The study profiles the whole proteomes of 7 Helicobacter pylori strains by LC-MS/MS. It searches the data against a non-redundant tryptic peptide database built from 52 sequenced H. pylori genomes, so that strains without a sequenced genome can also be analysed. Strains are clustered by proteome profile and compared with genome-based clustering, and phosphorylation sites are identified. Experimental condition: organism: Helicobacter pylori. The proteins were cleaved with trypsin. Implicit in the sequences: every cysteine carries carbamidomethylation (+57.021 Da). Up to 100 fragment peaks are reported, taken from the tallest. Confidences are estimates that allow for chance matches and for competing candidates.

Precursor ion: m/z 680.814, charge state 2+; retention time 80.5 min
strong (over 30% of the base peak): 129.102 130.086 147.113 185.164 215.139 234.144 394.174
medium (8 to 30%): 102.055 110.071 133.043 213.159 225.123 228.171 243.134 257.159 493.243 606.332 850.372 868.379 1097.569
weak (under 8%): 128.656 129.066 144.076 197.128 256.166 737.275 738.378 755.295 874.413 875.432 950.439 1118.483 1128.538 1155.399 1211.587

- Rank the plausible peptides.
  * ELEDHMIVCSK, secure

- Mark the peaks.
  102.055 a1+ | 110.071 imm H | 129.102 y1-H2O+ | 130.086 y1-NH3+ | 133.043 imm C(cam) | 147.113 y1+ | 185.164 int(IV-CO) | 213.159 int(IV) | 215.139 a2+ | 225.123 b2-H2O+ | 234.144 y2+ | 243.134 b2+ | 394.174 y3+ | 493.243 y4+ | 606.332 y5+ | 755.295 b6+ | 850.372 b7-H2O+ | 868.379 b7+ | 874.413 y7+ | 1118.483 y9+

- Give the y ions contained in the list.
  y1, y2, y3, y4, y5, y7 and y9.

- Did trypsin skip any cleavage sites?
  No site was missed.

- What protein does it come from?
  Prokaryotic metallothionein family protein (B0X69_09025, A0A4Y4T7R6, Helicobacter pylori), residues 59 to 69 (other genes whose proteins hold it: 35).